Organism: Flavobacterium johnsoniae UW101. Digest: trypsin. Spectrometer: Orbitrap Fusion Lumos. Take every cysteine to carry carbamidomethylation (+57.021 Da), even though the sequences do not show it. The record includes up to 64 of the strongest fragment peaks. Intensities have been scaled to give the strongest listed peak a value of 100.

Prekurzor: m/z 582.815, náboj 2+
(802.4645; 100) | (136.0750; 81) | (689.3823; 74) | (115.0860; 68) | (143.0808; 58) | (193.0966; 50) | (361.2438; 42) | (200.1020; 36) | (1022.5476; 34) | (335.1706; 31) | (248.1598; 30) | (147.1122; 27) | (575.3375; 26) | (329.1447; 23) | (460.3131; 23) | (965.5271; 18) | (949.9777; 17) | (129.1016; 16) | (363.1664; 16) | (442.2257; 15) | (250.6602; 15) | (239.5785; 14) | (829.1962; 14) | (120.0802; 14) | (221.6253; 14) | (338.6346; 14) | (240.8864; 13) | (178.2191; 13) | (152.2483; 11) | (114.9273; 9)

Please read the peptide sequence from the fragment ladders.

With a charge of 2+, the precursor at m/z 582.815 amounts to 1163.615 Da as a neutral molecule.

The y series goes from the C-terminus, and its starting value is water plus a proton (19.018):
y1 147.1122: +128.0944 = K
y2 248.1598: +101.0476 = T
y3 361.2438: +113.0840 = L/I
y4 460.3131: +99.0693 = V
y5 575.3375: +115.0244 = D
y6 689.3823: +114.0448 = N
y7 802.4645: +113.0822 = L/I
y8 965.5271: +163.0626 = Y
y9 1022.5476: +57.0205 = G
Remaining mass between the last y ion and MH+: 142.08 = possibly A + A

The b series goes from the N-terminus, and its starting value is a proton (1.007):
b2 143.0808: +142.0735 = possibly A + A
b3 200.1020: +57.0212 = G
b4 363.1664: +163.0644 = Y

The steps fix [142.0735]GYLNDVLTK, where a mass stands for residues that they leave open. Any L could be I.

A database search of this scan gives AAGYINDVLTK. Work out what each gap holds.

142.0735: AA, 142.074 by calculation
Its calculated mass is 1163.619 Da, and the precursor gives 1163.615.

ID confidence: 99%
Peak labels: y1 +K (147.11) | y2 +T (248.16) | y3 +L (361.24) | y4 +V (460.31) | y5 +D (575.34) | y6 +N (689.38) | y7 +I (802.46) | y8 +Y (965.53) | y9 +G (1022.55) | b2 +AA (143.08) | b3 +G (200.10) | b4 +Y (363.17) | y1-H2O (129.10) | a2 (115.09) | a4 (335.17) | internal NDV (329.14) | internal INDV (442.23) | imm(Y) (136.08)